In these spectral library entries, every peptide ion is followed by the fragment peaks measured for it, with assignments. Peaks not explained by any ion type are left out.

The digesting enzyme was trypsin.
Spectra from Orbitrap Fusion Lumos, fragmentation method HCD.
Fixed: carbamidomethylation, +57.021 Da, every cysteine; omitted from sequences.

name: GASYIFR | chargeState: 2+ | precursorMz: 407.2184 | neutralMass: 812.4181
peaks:
112.088	5 "imm R-NH3"
120.080	26 "imm F"
129.065	23 "b2+"
136.076	37 "imm Y"
175.120	37 "y1+"
216.096	8 "b3+"
223.109	37 "int(SY-CO)"
251.102	10 "int(SY)"
305.162	15 "y2-NH3+"
322.190	36 "y2+"
435.272	94 "y3+"
598.338	39 "y4+"
685.369	100 "y5+"
Conf.: near certain

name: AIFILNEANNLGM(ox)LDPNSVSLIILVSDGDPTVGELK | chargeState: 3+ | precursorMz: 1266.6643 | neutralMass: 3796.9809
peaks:
260.197	16 "y2+"
314.207	7 "int(SLI)"
332.197	10 "b3+"
445.282	13 "b4+"
446.261	40 "y4+"
540.361	7 "b5-H2O+"
558.367	12 "b5+"
598.319	8 "int(PNSVSL)"
743.433	80 "y7+"
801.459	12 "b7+"
858.473	9 "y8+"
872.494	9 "b8+"
915.488	41 "y9+"
1030.509	58 "y10+"
1083.561	7 "b10-NH3+"
1100.572	16 "b10+"
1117.536	100 "y11+"
1196.630	9 "b11-NH3+"
1213.658	36 "b11+"
1216.614	66 "y12+"
1329.681	41 "y13+"
1417.710	10 "b13+"
1442.785	31 "y14+"
1530.794	15 "b14+"
1628.789	11 "b15-NH3+"
1645.821	27 "b15+"
Conf.: very likely

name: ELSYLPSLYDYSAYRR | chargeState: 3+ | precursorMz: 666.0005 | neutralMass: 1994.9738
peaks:
136.076	18 "imm Y"
173.128	2 "int(LS-CO)"
175.117	3 "y1+"
185.091	2 "int(PS)"
201.123	1 "int(LS)"
215.140	20 "a2+"
225.122	4 "b2-H2O+"
243.135	6 "b2+"
298.177	1 "int(LPS)"
312.156	6 "b3-H2O+"
330.166	2 "b3+"
408.213	5 "y6++"
457.210	6 "y7-NH3++"
475.220	5 "b4-H2O+"
547.258	2 "y8++"
576.267	4 "int(PSLYD)"
588.302	1 "b5-H2O+"
647.311	4 "y10++"
686.836	4 "y11-H2O++"
687.336	6 "y11-NH3++"
695.843	100 "y11++"
743.876	2 "y12-NH3++"
752.386	17 "y12++"
752.885	18 "y12++ isotope"
815.416	10 "y6+"
833.918	16 "y13++"
868.434	2 "y14-H2O++"
868.925	2 "y14-NH3++"
877.434	40 "y14++"
1076.485	2 "y8-NH3+"
1373.663	1 "y11-NH3+"
Conf.: near certain

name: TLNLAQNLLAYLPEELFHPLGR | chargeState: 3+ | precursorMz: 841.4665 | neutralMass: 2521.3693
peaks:
136.076	9 "imm Y"
187.145	32 "a2+"
200.139	10 "int(LN-CO)"
215.140	17 "b2+"
228.136	15 "int(LN)"
299.171	4 "int(NLA)"
329.183	30 "b3+"
341.218	5 "int(LNL)"
356.195	4 "int(QNL)"
412.257	5 "int(LNLA)"
427.233	5 "int(NLAQ)"
442.277	33 "y4+"
495.296	7 "b5-H2O+"
513.307	6 "b5+"
579.338	11 "y5+"
597.819	33 "y10++"
654.361	14 "y11++"
726.407	8 "y6+"
735.901	10 "y12++"
771.411	18 "y13++"
827.952	15 "y14++"
839.490	7 "y7+"
868.497	7 "b8+"
941.513	7 "y16++"
942.021	10 "y16++ isotope"
968.537	7 "y8+"
996.542	4 "y17-H2O++"
997.035	11 "y17-NH3++"
1005.553	14 "y17++"
1041.069	20 "b18++"
1097.594	9 "y9+"
1154.647	8 "y20++"
1194.630	100 "y10+"
1307.719	19 "y11+"
1470.780	17 "y12+"
1541.824	16 "y13+"
1654.896	6 "y14+"
Conf.: near certain